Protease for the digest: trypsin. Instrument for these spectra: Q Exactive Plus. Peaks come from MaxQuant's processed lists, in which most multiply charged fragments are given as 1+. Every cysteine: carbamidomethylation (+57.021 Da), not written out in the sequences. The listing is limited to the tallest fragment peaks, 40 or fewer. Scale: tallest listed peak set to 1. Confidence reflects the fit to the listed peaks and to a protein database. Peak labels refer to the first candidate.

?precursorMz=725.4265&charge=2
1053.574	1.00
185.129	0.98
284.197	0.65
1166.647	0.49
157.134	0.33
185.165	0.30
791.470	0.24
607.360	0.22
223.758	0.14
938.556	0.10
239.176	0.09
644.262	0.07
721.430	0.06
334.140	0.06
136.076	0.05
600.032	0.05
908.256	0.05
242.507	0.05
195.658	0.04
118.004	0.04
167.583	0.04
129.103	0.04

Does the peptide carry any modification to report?
No, none.

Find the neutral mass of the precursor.
Computed: 1448.838 Da. Method: (m/z − 1.00728) × 2.

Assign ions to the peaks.
immonium Y = 136.08, a2 = 157.13, b2 = 185.13, b3 = 284.20, DFA internal = 334.14, y5 = 607.36, y7 = 791.47, y8 = 938.56, y9 = 1053.57, y10 = 1166.65

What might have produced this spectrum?
ALVIDFAIGYLVR
How sure: secure, 99%
Not ruled out: n/a